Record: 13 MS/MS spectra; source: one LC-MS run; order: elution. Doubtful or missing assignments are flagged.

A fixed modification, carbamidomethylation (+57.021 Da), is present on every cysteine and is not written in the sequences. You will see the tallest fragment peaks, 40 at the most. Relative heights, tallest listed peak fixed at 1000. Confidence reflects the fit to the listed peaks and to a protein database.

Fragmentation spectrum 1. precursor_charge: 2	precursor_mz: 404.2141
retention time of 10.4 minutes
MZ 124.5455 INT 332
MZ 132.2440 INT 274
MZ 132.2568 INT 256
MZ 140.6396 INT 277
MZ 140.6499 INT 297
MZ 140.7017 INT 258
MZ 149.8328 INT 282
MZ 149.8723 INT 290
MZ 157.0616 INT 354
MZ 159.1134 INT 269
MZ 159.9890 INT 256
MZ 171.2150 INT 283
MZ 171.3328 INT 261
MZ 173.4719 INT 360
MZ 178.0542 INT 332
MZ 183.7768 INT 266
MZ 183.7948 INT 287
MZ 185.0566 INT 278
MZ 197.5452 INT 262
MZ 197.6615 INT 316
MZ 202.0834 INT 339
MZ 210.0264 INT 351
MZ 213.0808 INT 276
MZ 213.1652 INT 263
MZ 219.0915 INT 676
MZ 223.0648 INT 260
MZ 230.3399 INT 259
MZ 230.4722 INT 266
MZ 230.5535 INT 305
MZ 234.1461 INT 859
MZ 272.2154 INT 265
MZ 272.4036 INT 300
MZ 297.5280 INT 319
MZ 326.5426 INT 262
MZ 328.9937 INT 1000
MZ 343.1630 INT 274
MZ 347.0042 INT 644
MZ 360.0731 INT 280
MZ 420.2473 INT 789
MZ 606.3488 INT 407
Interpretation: SNSVSVSK
Confidence: long shot, 30%
Assigned peaks: 234.1461 y2 | 420.2473 y4 | 606.3488 y6 | 202.0834 b2 | 185.0566 b2-NH3

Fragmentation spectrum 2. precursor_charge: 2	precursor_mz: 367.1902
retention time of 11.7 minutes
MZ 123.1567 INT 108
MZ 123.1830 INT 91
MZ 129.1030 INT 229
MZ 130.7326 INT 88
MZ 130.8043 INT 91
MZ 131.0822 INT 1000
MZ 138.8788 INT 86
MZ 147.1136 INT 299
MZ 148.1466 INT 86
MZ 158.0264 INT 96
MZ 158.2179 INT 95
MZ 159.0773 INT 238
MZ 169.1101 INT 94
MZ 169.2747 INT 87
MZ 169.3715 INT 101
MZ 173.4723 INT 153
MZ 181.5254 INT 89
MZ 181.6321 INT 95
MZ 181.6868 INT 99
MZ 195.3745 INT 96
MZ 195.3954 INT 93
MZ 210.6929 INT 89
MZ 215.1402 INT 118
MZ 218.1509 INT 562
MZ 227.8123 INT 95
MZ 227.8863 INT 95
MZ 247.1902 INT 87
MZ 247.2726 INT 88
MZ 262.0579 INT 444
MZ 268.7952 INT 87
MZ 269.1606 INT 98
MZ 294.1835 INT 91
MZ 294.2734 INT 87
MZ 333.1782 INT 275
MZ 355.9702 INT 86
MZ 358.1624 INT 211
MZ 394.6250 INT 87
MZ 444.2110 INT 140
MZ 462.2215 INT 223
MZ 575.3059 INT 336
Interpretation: SALEDAK
Confidence: very likely, 90%
Assigned peaks: 131.0822 a2 | 218.1509 y2 | 575.3059 y5 | 147.1136 y1 | 333.1782 y3 | 159.0773 b2 | 129.1030 y1-H2O | 462.2215 y4 | 358.1624 int. LED | 444.2110 y4-H2O

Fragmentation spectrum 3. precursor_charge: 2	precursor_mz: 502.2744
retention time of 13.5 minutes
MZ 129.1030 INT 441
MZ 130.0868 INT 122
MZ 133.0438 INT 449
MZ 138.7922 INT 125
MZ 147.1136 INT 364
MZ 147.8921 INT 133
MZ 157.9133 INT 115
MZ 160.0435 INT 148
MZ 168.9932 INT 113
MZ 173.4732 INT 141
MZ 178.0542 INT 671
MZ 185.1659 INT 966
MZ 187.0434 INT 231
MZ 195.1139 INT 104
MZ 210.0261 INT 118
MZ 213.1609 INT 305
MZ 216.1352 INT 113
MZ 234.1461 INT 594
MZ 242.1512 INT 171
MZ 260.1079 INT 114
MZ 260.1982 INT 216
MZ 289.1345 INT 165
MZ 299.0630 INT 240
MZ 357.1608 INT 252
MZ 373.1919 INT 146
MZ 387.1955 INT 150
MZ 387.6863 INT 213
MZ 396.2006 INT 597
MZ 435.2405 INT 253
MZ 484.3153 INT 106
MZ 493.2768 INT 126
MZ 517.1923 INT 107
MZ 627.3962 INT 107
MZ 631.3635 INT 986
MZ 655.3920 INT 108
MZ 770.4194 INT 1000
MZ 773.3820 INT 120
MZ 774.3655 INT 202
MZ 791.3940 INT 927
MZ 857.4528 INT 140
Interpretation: LVCPVCKK
Confidence: likely, 70%
Assigned peaks: 631.3635 y5 | 185.1659 a2 | 791.3940 y6 | 396.2006 y6 2+ | 133.0438 Imm-C(cam) | 129.1030 y1-H2O | 147.1136 y1 | 213.1609 b2 | 435.2405 y3 | 357.1608 int. VCP | 387.6863 y6-NH3 2+ | 774.3655 y6-NH3 | 289.1345 int. CK | 373.1919 b3 | 493.2768 precursor-H2O 2+ | 130.0868 y1-NH3 | 260.1079 int. VC | 517.1923 int. CPVC

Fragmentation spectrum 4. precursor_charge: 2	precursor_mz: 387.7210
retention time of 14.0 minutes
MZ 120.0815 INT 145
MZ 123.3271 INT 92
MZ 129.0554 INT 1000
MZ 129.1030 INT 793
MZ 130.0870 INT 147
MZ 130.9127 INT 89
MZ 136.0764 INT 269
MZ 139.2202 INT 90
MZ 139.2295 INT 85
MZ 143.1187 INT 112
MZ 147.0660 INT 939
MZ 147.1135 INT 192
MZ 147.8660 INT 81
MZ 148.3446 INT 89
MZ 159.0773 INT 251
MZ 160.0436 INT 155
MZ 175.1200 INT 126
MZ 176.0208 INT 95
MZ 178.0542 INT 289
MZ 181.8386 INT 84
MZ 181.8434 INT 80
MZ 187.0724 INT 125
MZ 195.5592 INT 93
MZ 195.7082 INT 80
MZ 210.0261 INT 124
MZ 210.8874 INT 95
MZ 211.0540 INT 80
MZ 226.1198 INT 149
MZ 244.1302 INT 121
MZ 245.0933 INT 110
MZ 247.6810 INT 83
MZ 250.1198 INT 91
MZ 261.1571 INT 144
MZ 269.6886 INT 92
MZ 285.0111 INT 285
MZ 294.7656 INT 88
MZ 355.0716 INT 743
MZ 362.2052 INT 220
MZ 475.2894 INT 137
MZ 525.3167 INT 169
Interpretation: DAIITNK
Confidence: very likely, 90%
Assigned peaks: 129.1030 y1-H2O | 159.0773 a2 | 362.2052 y3 | 147.1135 y1 | 130.0870 y1-NH3 | 261.1571 y2 | 475.2894 y4 | 187.0724 b2 | 244.1302 y2-NH3

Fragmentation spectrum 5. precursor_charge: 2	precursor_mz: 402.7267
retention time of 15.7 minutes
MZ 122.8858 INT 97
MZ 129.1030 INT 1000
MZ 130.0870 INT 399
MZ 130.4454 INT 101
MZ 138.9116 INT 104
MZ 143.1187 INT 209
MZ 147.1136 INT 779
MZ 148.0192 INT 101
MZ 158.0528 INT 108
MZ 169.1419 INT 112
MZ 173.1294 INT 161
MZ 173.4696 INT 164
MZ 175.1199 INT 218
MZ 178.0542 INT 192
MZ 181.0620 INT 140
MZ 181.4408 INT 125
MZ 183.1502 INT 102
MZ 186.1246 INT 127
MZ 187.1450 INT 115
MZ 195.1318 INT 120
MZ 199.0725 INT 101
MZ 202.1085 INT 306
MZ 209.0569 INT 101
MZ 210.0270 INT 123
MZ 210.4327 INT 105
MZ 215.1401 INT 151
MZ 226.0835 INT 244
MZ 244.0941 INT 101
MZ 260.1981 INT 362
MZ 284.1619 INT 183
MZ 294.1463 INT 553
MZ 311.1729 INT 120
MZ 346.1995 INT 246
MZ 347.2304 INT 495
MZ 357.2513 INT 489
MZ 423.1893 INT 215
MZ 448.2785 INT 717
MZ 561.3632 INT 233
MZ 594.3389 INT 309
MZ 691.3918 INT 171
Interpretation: ENITSLK
Confidence: very likely, 90%
Assigned peaks: 129.1030 y1-H2O | 147.1136 y1 | 448.2785 y4 | 347.2304 y3 | 130.0870 y1-NH3 | 260.1981 y2 | 226.0835 b2-H2O | 561.3632 y5 | 244.0941 b2

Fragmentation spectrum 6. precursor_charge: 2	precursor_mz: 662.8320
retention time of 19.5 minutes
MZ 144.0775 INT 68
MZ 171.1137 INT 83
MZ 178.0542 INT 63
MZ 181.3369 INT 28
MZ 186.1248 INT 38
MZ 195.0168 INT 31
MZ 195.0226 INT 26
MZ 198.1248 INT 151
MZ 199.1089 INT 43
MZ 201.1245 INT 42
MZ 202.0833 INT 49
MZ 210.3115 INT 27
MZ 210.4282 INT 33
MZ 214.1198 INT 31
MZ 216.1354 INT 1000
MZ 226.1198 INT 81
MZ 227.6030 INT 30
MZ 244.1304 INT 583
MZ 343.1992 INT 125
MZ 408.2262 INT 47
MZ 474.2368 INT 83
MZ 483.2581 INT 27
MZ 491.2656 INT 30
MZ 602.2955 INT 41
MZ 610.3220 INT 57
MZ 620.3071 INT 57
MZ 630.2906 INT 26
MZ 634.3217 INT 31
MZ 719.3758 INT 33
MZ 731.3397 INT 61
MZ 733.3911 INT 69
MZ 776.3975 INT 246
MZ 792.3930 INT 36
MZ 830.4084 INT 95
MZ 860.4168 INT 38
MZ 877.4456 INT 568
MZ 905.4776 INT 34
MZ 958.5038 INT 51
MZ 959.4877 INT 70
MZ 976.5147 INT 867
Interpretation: unknown

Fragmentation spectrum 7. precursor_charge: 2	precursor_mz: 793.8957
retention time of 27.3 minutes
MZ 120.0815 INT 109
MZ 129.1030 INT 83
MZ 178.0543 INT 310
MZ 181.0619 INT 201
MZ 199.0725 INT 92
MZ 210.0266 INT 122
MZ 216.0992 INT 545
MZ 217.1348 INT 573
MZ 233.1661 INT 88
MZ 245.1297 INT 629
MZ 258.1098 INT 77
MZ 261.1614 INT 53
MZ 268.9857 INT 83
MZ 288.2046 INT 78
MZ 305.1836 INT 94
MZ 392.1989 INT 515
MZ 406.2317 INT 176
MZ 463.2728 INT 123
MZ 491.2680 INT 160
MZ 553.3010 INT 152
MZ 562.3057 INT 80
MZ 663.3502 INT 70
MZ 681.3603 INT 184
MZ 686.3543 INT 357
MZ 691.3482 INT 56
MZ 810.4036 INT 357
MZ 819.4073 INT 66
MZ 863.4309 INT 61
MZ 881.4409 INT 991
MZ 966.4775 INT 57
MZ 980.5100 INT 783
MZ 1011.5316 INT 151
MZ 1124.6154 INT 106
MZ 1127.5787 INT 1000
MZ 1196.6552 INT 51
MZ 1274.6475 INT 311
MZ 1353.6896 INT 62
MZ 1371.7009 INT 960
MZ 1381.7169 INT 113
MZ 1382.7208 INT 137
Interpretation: no confident match

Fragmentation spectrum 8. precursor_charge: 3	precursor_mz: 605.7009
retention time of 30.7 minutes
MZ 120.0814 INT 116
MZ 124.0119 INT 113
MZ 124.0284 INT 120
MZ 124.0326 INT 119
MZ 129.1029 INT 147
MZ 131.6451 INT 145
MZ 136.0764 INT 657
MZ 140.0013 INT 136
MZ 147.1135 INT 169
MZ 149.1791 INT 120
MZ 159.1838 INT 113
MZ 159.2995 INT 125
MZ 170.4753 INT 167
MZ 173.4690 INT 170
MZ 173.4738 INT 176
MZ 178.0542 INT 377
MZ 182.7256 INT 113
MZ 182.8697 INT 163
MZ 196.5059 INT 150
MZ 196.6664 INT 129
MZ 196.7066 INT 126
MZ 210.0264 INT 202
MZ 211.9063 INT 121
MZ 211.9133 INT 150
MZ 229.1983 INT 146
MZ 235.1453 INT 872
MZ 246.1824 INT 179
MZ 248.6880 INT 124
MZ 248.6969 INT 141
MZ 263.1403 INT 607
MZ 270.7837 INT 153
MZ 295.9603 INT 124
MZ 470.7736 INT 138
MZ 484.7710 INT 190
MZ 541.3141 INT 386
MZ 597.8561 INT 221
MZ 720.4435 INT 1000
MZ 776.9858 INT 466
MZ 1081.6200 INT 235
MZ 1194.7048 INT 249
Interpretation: YVIPNYIRNPILLVK
Confidence: very likely, 85%
Assigned peaks: 720.4435 y12 2+ | 235.1453 a2 | 136.0764 Imm-Y | 263.1403 b2 | 776.9858 y13 2+ | 246.1824 y2 | 147.1135 y1 | 129.1029 y1-H2O

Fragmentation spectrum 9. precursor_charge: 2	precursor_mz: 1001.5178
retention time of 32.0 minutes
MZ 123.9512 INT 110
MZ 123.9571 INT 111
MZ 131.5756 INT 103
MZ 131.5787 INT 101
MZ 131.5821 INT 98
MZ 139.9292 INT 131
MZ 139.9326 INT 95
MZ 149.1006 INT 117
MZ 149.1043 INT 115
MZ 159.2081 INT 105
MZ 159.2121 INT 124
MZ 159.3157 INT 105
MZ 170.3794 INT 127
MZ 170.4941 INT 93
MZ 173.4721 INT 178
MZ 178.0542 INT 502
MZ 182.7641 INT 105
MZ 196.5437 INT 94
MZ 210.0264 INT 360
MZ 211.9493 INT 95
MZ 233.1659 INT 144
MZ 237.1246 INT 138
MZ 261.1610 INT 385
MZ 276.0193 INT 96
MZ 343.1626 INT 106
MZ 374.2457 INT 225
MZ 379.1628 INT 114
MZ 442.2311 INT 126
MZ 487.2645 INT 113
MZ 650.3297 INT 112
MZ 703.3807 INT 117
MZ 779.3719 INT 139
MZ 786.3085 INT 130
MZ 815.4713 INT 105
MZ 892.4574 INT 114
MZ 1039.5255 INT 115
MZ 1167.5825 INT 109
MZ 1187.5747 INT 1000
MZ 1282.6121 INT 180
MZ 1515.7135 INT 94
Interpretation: no confident match
Seems to contain ions of: TYNLDLDQFIEYGASPR [z=2] - 379.1628 b3 | 487.2645 y5 | 650.3297 y6 | 779.3719 y7 | 892.4574 y8 | 1039.5255 y9 | 1167.5825 y10 | 1282.6121 y11

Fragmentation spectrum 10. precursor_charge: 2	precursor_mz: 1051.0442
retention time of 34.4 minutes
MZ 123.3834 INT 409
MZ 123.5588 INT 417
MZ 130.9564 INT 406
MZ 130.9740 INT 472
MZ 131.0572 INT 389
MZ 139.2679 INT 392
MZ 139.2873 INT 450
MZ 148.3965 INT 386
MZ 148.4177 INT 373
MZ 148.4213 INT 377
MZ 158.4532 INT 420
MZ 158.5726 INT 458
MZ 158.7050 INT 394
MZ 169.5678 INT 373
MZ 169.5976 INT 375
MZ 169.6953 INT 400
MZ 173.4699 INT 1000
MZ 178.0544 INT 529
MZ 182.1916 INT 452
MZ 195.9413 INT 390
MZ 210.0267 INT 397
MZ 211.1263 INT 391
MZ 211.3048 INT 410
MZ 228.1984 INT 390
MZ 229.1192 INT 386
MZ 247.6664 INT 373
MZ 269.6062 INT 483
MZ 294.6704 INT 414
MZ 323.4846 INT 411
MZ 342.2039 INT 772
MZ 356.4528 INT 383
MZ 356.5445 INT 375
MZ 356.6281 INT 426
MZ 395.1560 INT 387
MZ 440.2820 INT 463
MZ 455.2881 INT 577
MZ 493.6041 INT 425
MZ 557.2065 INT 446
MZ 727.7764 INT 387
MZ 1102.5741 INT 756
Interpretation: not identified

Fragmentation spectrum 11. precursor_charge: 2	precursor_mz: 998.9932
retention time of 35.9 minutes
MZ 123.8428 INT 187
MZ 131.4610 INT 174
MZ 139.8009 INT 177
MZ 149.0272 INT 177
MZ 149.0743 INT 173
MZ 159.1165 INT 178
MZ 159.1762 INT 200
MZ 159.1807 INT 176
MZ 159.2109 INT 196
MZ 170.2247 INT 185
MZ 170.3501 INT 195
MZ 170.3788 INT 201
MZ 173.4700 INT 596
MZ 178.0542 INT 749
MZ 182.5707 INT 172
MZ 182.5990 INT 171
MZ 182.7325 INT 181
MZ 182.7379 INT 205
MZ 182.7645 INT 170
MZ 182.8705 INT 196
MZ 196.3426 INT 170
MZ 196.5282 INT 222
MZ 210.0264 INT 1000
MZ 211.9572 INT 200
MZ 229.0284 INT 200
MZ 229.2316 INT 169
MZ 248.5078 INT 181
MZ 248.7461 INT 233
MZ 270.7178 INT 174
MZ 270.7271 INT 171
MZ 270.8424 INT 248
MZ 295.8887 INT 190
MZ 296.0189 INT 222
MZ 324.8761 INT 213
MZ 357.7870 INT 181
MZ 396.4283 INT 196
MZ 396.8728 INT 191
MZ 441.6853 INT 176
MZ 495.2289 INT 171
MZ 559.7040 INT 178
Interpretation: none found

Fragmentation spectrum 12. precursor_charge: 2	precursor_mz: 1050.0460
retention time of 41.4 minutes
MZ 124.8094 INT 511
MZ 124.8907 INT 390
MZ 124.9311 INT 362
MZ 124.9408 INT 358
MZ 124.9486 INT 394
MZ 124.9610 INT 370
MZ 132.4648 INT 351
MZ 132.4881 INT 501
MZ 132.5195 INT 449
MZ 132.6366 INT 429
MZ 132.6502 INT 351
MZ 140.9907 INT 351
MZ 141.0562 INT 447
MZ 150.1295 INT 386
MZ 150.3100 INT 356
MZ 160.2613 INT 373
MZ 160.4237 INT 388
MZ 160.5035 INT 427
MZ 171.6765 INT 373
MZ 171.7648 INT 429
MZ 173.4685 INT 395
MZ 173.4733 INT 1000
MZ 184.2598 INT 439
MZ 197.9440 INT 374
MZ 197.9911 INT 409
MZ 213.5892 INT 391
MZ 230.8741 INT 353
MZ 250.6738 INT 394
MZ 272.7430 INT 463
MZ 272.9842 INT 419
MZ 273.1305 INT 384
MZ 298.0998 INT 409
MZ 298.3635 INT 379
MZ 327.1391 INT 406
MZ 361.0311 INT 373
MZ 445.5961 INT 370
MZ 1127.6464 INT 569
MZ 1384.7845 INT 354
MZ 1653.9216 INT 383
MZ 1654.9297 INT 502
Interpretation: GAGEMPTASAVVADIVDVALGR
Confidence: toss-up, 60%
Assigned peaks: 1127.6464 y11 | 1654.9297 y17 M+1 | 1653.9216 y17 | 1384.7845 y14

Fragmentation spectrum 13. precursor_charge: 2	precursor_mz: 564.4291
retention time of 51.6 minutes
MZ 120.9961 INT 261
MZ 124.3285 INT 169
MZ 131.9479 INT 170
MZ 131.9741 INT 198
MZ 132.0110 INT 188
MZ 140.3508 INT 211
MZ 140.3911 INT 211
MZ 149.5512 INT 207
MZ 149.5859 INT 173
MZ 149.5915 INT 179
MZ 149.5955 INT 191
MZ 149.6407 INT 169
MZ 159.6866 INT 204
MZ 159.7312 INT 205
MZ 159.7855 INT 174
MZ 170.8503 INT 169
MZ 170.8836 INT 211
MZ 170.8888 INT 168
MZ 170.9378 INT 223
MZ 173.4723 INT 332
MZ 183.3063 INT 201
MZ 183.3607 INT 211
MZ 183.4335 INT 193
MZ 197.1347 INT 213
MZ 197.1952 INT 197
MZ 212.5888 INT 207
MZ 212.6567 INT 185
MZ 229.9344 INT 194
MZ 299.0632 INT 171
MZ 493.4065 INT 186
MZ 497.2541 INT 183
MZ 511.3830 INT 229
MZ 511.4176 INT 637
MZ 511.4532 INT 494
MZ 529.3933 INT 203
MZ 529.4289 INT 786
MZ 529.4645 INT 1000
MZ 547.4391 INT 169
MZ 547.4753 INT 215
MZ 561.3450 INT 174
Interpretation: no confident match

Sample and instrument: Sample origin: Candidatus Kuenenia stuttgartensis. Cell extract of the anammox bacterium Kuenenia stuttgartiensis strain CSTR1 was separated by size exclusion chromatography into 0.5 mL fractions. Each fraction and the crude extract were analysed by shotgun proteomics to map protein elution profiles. The sample: run type: fraction series; strain: CSTR1; material: cell extract; extract: size exclusion fraction F18 (0.5 mL); fraction: F18. The proteins underwent trypsin digestion. Instrument: Orbitrap Fusion; fragmentation: HCD.